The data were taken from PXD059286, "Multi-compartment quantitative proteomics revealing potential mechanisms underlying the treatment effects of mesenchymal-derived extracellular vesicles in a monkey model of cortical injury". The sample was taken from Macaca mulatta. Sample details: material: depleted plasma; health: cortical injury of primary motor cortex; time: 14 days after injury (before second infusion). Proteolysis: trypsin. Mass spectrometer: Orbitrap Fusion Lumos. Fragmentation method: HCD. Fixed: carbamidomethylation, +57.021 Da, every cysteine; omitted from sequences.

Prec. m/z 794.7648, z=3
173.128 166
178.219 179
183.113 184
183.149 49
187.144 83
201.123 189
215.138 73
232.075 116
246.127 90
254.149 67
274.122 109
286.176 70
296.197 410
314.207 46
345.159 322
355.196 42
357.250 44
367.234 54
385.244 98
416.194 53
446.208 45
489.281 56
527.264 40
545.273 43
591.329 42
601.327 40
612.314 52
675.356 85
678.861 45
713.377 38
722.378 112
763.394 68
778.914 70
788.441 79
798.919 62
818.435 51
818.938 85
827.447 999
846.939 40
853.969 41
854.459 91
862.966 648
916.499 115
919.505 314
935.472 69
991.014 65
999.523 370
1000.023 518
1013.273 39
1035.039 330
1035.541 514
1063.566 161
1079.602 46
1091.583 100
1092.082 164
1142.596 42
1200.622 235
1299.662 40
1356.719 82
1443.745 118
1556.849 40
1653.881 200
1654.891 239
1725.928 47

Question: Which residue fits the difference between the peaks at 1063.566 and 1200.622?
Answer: The gap equals 137.056 and corresponds to histidine (H), which has a residue mass of 137.059.

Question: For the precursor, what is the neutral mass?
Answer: 2381.273 Da = 3 × (m/z − 1.00728).

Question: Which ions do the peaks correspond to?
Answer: 489.281: y4; 675.356: y5; 788.441: y6; 916.499: y7; 1063.566: y8; 1200.622: y9; 1356.719: y11; 678.861: y11++; 1443.745: y12; 722.378: y12++; 778.914: y13++; 1653.881: y14; 827.447: y14++; 862.966: y15++; 919.505: y16++; 999.523: y17++; 1035.039: y18++; 1091.583: y19++; 201.123: b2; 314.207: b3; 385.244: b4; 545.273: b5; 854.459: b16++; 713.377: y12-H2O++; 818.435: y14-H2O++; 818.938: y14-NH3++; 991.014: y17-NH3++; 183.113: b2-H2O; 296.197: b3-H2O; 367.234: b4-H2O; 527.264: b5-H2O; 173.128: a2; 357.250: a4; 187.144: TL-CO internal; 215.138: TL internal; 232.075: AC internal; 246.127: CL-CO internal; 274.122: CL internal; 286.176: TLA internal; 345.159: LAC internal; 355.196: PLSG internal; 416.194: ACLA internal; 446.208: TLAC internal; 1000.023: y17++ isotope; 1035.541: y18++ isotope; 1092.082: y19++ isotope; 1654.891: y14 isotope

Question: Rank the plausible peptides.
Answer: VTLACLAPLSGVHFQLWRGEK
Assignment confidence: near certain

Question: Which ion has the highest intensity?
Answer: That's y14++ at m/z 827.447, in other words the last 14 residues (PLSGVHFQLWRGEK), charge 2+.

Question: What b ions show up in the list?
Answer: b2, b3, b4, b5 and b16.

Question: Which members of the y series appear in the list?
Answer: y4, y5, y6, y7, y8, y9, y11, y12, y13, y14, y15, y16, y17, y18 and y19.